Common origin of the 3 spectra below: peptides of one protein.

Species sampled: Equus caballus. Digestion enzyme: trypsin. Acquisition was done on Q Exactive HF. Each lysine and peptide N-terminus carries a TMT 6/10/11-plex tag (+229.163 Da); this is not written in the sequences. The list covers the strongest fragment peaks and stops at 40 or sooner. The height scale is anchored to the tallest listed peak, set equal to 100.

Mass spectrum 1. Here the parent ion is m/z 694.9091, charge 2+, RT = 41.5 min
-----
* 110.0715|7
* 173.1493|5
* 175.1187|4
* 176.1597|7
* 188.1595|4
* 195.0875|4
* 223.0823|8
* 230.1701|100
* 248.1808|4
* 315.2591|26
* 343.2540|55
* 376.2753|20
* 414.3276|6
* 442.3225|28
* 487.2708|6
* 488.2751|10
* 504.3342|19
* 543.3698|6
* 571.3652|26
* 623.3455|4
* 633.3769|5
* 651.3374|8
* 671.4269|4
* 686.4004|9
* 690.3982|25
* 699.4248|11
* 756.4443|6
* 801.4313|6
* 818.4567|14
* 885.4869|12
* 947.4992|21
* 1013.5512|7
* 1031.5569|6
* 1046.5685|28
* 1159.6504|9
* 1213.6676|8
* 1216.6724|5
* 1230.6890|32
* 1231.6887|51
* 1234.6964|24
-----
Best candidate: LVEQGEQK (secure)
Peak annotations:
* 376.28 = y(1)
* 504.33 = y(2)
* 633.38 = y(3)
* 690.40 = y(4)
* 818.46 = y(5)
* 947.50 = y(6)
* 1046.57 = y(7)
* 343.25 = b(1)
* 442.32 = b(2)
* 571.37 = b(3)
* 699.42 = b(4)
* 756.44 = b(5)
* 885.49 = b(6)
* 1013.55 = b(7)
* 801.43 = y(5)-NH3
* 315.26 = a(1)
* 414.33 = a(2)
* 543.37 = a(3)
* 671.43 = a(4)
* 686.40 = precursor-NH3++
* 230.17 = intact tag

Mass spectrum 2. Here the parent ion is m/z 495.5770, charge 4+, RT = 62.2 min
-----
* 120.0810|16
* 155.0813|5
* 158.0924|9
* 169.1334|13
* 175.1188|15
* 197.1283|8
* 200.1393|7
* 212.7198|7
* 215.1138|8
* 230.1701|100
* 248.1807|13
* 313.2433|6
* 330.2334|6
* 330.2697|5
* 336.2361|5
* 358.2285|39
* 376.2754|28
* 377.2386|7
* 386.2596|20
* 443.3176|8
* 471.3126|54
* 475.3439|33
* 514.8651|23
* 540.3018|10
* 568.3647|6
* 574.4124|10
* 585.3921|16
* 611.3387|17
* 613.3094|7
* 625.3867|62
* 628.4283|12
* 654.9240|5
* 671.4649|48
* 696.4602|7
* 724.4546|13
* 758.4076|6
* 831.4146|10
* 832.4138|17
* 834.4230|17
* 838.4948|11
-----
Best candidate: QLPGVNIKPVVK (secure)
Peak annotations:
* 376.28 = y(1)
* 475.34 = y(2)
* 574.41 = y(3)
* 671.46 = y(4)
* 336.24 = y(4)++
* 514.87 = y(5)++
* 628.43 = y(7)++
* 358.23 = b(1)
* 471.31 = b(2)
* 568.36 = b(3)
* 625.39 = b(4)
* 724.45 = b(5)
* 838.49 = b(6)
* 654.92 = b(8)++
* 330.23 = a(1)
* 443.32 = a(2)
* 696.46 = a(5)
* 155.08 = int PG
* 169.13 = int PV-CO
* 197.13 = int PV
* 585.39 = int NIK
* 230.17 = intact tag

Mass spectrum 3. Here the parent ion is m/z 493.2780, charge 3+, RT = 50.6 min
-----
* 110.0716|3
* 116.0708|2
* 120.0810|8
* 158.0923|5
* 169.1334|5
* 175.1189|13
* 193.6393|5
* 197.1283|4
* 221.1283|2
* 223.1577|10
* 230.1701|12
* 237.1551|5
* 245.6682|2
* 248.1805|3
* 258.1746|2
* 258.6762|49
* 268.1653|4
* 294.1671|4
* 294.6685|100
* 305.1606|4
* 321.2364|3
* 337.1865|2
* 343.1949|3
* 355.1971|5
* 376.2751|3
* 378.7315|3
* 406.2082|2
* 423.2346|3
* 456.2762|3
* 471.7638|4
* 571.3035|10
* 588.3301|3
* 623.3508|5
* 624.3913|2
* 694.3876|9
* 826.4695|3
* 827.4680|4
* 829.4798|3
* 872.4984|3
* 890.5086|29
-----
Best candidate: RSDPVASLTFR (secure)
Peak annotations:
* 175.12 = y(1)
* 423.23 = y(3)
* 623.35 = y(5)
* 694.39 = y(6)
* 890.51 = y(8)
* 193.64 = b(1)++
* 237.16 = b(2)++
* 588.33 = b(3)
* 294.67 = b(3)++
* 343.19 = b(4)++
* 471.76 = b(7)++
* 158.09 = y(1)-NH3
* 305.16 = y(2)-NH3
* 406.21 = y(3)-NH3
* 872.50 = y(8)-H2O
* 456.28 = b(2)-NH3
* 571.30 = b(3)-NH3
* 169.13 = int PV-CO
* 197.13 = int PV
* 268.17 = int PVA
* 355.20 = int PVAS
* 120.08 = imm F
* 230.17 = intact tag

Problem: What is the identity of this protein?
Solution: Dysferlin (DYSF, A0A9L0R8C2).